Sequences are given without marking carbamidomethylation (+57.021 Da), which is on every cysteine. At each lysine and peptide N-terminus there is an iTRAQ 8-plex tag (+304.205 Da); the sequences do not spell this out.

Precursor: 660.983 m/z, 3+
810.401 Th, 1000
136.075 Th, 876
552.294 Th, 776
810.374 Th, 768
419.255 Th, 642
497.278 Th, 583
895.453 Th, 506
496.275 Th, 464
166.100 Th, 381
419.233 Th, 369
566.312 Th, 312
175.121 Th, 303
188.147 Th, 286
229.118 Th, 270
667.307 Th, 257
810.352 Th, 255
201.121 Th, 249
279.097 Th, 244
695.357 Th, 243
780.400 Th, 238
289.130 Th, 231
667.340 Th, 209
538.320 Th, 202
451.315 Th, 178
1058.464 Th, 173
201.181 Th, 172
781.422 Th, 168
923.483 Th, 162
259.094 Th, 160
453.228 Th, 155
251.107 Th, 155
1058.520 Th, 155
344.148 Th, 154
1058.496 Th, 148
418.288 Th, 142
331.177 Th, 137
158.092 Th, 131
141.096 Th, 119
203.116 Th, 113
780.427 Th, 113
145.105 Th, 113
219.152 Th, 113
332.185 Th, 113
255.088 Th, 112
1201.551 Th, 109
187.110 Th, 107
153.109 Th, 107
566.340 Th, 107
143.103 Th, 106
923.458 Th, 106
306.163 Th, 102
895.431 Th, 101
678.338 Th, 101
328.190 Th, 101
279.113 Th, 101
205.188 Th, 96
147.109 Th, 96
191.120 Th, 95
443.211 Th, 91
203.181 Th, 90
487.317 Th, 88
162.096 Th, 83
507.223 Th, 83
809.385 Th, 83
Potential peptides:
1. NFEDIYDLDVFMR [0.99]
Formula: C83[13C]7H133N20[15N]O27S | Explained intensity: 38%
Peak identities: {"810.401": "b4", "136.075": "immonium Y", "552.294": "y4", "419.255": "b1", "175.121": "y1", "695.357": "b3", "780.400": "y6", "289.130": "y2-NH3", "538.320": "a2", "923.483": "b5", "453.228": "y3", "1058.496": "y8", "158.092": "y1-NH3", "1201.551": "b7", "306.163": "y2", "895.431": "y7", "678.338": "b3-NH3", "443.211": "internal-DLDV"}

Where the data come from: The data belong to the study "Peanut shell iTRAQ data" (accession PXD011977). Organism of origin: Arachis hypogaea. Conditions of this sample: run type: fraction series; material: shell; extract: high-pH reversed-phase peptide fraction; itraq channels: mixed treatment conditions. For digestion, trypsin was used. Note that the instrument was TripleTOF 5600.